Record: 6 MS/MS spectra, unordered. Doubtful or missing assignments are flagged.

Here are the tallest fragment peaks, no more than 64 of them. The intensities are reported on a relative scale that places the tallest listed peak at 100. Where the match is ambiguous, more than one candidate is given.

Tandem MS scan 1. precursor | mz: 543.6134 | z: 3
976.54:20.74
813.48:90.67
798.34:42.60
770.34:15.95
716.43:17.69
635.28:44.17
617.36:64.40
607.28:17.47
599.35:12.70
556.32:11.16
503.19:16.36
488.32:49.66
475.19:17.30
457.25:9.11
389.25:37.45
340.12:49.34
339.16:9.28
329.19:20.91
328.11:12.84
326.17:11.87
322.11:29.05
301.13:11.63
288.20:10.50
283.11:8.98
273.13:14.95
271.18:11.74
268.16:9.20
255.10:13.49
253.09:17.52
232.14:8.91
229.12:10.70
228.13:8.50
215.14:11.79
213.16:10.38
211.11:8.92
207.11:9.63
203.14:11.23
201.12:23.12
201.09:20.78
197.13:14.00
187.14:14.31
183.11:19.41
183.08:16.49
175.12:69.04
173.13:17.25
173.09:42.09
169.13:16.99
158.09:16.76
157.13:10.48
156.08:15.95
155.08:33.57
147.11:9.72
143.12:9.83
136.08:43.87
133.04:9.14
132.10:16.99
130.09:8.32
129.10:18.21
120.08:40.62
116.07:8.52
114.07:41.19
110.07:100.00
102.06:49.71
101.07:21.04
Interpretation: EAISDHYPVEVTLR (confident, 99%)
Modified residues: none
Elemental formula: C72H113N19O24
Calculated mass: 1627.8206 Da
Precursor error: -1.4 ppm
Share of listed intensity explained: 71%
Taxon: Rattus norvegicus
Peak identities: imm(H) (110.07) | y7 (813.48) | y1 (175.12) | y5 (617.36) | a1 (102.06) | y4 (488.32) | int(SDH) (340.12) | b6-H2O (635.28) | imm(Y) (136.08) | b7-H2O (798.34) | a2 (173.09) | y3 (389.25) | int(SDH-H2O) (322.11) | int(IS) (201.12) | b2 (201.09) | y8 (976.54) | int(IS-H2O) (183.11) | y6 (716.43) | int(DH) (253.09) | int(IS-CO) (173.13) | int(PV-CO) (169.13) | y1-NH3 (158.09) | b2-H2O (183.08) | int(SDHY) (503.19) | int(HY-CO) (273.13) | int(TL-CO) (187.14) | int(PV) (197.13) | y5-H2O (599.35) | int(PVE) (326.17) | int(TL) (215.14) | y2-NH3 (271.18) | int(HY) (301.13) | int(VE) (229.12) | y2 (288.20) | int(VE-H2O) (211.11)

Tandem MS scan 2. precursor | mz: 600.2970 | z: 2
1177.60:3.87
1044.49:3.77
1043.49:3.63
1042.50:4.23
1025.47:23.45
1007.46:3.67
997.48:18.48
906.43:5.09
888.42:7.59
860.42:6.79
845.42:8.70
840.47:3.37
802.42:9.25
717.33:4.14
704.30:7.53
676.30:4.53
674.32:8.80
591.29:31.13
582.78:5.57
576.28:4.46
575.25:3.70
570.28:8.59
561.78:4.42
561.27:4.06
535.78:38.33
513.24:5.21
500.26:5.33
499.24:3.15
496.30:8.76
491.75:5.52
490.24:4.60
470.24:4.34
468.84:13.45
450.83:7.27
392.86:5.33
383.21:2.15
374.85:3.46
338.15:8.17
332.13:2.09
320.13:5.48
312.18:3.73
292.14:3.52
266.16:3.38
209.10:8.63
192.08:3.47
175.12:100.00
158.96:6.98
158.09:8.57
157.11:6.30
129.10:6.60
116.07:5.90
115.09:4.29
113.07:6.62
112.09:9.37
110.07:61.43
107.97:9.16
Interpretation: no reliable match

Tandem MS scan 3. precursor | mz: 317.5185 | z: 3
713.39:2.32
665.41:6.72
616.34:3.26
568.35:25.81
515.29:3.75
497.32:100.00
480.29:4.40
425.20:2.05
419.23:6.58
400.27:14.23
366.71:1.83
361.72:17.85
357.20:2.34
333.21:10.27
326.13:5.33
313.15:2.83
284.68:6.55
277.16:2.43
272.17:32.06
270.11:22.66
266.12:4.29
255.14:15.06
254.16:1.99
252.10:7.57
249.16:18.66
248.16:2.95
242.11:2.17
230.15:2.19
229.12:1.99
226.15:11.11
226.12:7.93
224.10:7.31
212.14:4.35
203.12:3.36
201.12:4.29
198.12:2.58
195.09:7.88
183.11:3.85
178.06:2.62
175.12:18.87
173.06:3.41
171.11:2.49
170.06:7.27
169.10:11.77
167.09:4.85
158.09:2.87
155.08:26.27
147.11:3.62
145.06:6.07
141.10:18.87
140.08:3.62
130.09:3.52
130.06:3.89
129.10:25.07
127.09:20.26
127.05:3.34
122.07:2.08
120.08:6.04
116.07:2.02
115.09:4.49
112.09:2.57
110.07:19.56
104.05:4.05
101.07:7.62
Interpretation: IN[+0.9840]GPAPKPR (confident, 99%)
Modified residues: deamidation on N2
Elemental formula: C42H71N13O12
Calculated mass: 949.5345 Da
Precursor error: -0.9 ppm
Share of listed intensity explained: 70%
Taxon: Rattus norvegicus
Peak identities: y4 (497.32) | y2 (272.17) | int(GP) (155.08) | y5 (568.35) | int(N[+0.9840]GP) (270.11) | int(GP-CO) (127.09) | int(PA-CO) (141.10) | y1 (175.12) | y4++ (249.16) | y7++ (361.72) | y2-NH3 (255.14) | y3 (400.27) | int(PA) (169.10) | int(PK) (226.15) | y6++ (333.21) | int(GPA) (226.12) | y6 (665.41) | y8++ (419.23) | y5++ (284.68) | int(N[+0.9840]G-CO) (145.06) | y4-NH3 (480.29) | a2 (201.12) | int(N[+0.9840]G) (173.06) | y1-NH3 (158.09) | imm(R-NH3) (112.09) | y2-H2O (254.16) | b2 (229.12)

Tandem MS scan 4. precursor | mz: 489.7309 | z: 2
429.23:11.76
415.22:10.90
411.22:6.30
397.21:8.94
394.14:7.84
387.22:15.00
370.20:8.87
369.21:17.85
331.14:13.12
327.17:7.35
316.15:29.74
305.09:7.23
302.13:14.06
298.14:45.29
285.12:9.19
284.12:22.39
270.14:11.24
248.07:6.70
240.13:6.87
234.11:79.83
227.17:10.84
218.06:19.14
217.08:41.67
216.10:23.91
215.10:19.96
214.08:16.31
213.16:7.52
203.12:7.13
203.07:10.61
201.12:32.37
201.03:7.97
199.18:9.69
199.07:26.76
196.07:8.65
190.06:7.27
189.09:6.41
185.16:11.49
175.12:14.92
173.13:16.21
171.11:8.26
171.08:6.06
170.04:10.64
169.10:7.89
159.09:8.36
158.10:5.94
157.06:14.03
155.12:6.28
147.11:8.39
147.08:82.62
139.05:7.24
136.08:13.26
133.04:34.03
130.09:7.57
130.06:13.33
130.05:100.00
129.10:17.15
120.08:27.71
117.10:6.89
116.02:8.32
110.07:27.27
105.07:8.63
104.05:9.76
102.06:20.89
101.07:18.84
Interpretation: VN[+0.9840]SILGC[+57.0215]SQ (confident, 98%)
Modified residues: deamidation on N2 and carbamidomethylation on C7
Elemental formula: C39H67N11O16S
Calculated mass: 977.4488 Da
Precursor error: -1.6 ppm
Share of listed intensity explained: 52%
Taxon: Rattus norvegicus
Peak identities: y1-NH3 (130.05) | y1 (147.08) | y2 (234.11) | int(N[+0.9840]SI-H2O) (298.14) | y2-NH3 (217.08) | imm(C(cam)) (133.04) | int(N[+0.9840]SI) (316.15) | y2-H2O (216.10) | b3-H2O (284.12) | b2 (215.10) | imm(Q) (101.07) | a4 (387.22) | b3 (302.13) | int(LGC[+57.0215]) (331.14) | int(N[+0.9840]SIL) (429.23) | b4 (415.22) | b4-H2O (397.21) | y3 (394.14) | int(GC[+57.0215]S) (305.09)

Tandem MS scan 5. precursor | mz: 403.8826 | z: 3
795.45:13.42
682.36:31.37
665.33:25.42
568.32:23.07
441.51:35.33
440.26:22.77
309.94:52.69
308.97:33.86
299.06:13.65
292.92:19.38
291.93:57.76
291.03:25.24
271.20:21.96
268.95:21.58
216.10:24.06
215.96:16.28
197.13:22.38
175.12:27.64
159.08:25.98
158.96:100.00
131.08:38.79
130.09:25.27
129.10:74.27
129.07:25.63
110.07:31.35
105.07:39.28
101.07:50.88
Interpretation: ASQQINQH[+57.0215]VK (leaning, 75%)
Peak identities: y1-H2O (129.10) | imm(Q) (101.07) | a2 (131.08) | y5 (682.36) | imm(H) (110.07) | b2 (159.08) | y5-NH3 (665.33) | y1-NH3 (130.09) | y4 (568.32) | y3 (440.26) | y6 (795.45)

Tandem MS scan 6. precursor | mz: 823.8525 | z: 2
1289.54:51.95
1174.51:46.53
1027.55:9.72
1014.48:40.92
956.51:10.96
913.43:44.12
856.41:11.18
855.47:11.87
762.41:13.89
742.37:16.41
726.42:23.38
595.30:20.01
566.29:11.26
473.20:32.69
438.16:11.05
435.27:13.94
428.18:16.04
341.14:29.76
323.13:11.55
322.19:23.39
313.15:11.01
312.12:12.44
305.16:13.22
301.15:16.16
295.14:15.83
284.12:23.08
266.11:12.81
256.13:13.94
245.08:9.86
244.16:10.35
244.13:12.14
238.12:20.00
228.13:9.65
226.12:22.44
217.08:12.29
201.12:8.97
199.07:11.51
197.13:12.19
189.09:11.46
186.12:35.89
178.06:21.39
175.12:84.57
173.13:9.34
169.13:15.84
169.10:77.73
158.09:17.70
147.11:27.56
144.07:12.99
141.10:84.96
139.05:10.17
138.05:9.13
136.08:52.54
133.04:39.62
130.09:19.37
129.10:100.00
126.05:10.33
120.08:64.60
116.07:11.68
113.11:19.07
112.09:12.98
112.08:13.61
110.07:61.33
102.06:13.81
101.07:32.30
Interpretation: [+57.0215]-GDKDC[+57.0215]TGNFC[+57.0215]LFR (leaning, 70%)
Peak identities: y1 (175.12) | imm(F) (120.08) | y10 (1289.54) | y9 (1174.51) | y7 (913.43) | y8 (1014.48) | imm(C(cam)) (133.04) | b4 (473.20) | b3-NH3 (341.14) | y2 (322.19) | y4 (595.30) | y1-NH3 (158.09) | y5 (742.37) | y3 (435.27) | y2-NH3 (305.16) | imm(R-NH3) (112.09) | y6 (856.41)

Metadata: The sample was prepared from Rattus norvegicus. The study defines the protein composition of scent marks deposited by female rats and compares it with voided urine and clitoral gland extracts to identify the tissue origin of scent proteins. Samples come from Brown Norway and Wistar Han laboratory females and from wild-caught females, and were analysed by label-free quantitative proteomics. Peptides were generated by digestion with trypsin.